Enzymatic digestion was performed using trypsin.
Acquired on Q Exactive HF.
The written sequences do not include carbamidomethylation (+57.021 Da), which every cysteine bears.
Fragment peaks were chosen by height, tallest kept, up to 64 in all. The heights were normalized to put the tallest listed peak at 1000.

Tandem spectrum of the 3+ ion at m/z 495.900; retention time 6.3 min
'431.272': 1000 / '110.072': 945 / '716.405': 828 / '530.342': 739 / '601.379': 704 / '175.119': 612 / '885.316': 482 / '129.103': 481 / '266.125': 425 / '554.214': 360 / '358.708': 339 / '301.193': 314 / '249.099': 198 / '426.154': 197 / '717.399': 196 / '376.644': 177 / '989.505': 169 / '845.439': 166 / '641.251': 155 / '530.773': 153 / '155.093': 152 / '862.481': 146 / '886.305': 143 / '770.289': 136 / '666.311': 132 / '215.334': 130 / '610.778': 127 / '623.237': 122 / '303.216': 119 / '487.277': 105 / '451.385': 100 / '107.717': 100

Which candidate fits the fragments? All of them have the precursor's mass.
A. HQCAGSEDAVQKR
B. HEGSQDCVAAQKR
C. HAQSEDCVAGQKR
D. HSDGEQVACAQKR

A, i.e. HQCAGSEDAVQKR.

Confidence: 99%
Fragment assignments:
y1 175.119
y2 303.216
y3 431.272
y4 530.342
y5 601.379
y5²⁺ 301.193
y6 716.405
y6²⁺ 358.708
y7 845.439
y9 989.505
y10²⁺ 530.773
b2 266.125
b3 426.154
b4²⁺ 249.099
b5 554.214
b6 641.251
b7 770.289
b8 885.316
y12-NH3²⁺ 666.311
b6-H2O 623.237
b7-H2O²⁺ 376.644
imm H 110.072